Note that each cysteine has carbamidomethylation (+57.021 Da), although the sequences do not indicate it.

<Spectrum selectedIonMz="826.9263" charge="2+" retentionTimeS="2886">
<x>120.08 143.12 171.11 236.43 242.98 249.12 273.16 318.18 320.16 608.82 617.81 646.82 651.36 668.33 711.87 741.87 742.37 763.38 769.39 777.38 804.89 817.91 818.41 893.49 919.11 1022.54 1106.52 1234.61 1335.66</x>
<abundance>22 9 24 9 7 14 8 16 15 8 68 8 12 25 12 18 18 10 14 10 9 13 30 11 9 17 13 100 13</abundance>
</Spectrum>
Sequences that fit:
1) VAFTPDEEIGRGPHK [99%]
Modified residues: none
Molecular formula: C73H113N21O23
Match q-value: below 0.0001
Protein: Peptidase T (pepT, A0ABM5M2F4)
Order not shown by the fragments: P5-D6, E8-I9, G10-K15
Peak annotations: 651.36 = y6; 893.49 = y8; 1022.54 = y9; 1234.61 = y11; 617.81 = y11^2+; 1335.66 = y12; 668.33 = y12^2+; 741.87 = y13^2+; 777.38 = y14^2+; 171.11 = b2; 318.18 = b3; 143.12 = a2; 817.91 = p-18^2+; 818.41 = p-17^2+; 249.12 = int. FT; 320.16 = int. AFT; 120.08 = imm. F; 742.37 = y13^2+ 13C

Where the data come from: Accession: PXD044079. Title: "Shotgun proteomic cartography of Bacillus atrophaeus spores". Taxonomy: Bacillus atrophaeus ATCC 9372. The digestion used trypsin. The measurements were made on Q Exactive HF.